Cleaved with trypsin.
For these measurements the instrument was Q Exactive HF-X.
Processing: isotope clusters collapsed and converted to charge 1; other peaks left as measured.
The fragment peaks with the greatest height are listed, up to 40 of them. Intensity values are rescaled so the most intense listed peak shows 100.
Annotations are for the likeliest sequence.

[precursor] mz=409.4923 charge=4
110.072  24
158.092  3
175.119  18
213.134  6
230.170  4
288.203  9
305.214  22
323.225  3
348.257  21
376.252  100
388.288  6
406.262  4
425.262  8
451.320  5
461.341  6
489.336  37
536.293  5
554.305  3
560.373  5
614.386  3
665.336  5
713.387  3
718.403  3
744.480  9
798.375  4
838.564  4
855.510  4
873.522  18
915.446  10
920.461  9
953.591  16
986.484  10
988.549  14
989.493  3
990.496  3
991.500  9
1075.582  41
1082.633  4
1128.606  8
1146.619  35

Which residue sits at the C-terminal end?
That is arginine (R).

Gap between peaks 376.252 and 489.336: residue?
Peak-to-peak difference 113.084; matches leucine or isoleucine (L/I), residue mass 113.084.

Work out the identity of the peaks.
110.07 [immonium H], 158.09 [y1-17], 175.12 [y1], 305.21 [intact tag], 348.26 [a1], 376.25 [b1], 461.34 [a2], 489.34 [b2], 560.37 [b3], 744.48 [y3], 855.51 [y4-18], 873.52 [y4], 988.55 [y5], 1075.58 [y6], 1128.61 [y7-18], 1146.62 [y7]

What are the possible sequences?
1) [TMTpro]-AIASDEHK[TMTpro]R, 0.99